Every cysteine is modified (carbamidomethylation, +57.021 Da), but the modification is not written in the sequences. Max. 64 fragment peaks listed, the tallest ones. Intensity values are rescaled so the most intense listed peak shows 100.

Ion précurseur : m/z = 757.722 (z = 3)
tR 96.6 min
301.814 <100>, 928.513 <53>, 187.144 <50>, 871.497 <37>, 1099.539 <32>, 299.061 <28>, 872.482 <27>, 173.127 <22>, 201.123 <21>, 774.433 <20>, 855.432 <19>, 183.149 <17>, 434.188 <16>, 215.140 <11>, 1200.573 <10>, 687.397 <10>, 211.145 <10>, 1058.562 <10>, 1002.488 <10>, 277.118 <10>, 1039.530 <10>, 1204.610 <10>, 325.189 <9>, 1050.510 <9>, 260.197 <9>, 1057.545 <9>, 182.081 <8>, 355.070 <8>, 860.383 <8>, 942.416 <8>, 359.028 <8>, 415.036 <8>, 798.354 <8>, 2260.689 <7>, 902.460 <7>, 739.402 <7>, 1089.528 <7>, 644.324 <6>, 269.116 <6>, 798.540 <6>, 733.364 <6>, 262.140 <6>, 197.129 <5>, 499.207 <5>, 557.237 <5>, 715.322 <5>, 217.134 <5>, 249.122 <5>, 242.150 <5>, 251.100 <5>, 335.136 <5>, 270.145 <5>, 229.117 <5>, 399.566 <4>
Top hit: TLGGSIDLYFFEGPSAQDIIK - 99%
Modifications: none
Elemental formula: C105H159N23O33
From protein: alpha-glucosidase (SMACR_05780, A0A8S8ZEP9)
Measured neutral mass: 2270.144 Da
Order not shown by the fragments: T1-L2, G3-D7, L8-F10, A16-D18, I20-K21
Marked peaks:
y9 928.51
y3(2+) 187.14
y8 871.50
y7 774.43
b2 215.14
y6 687.40
y10-H2O 1039.53
y11 1204.61
y2 260.20
y10 1057.55
b9-H2O 902.46
b8-H2O 739.40
b7 644.32
b2-H2O 197.13

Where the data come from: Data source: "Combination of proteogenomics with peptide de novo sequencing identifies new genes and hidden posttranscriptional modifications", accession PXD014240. The origin of the sample is Sordaria macrospora. Sample details: strain: R19027 (wild type); genotype: wild type; genome: PRJNA391581; material: mycelium; time: 7 days; medium: BMM liquid medium; method: trypsin digestion, pH 8. Digestion of the proteins employed trypsin.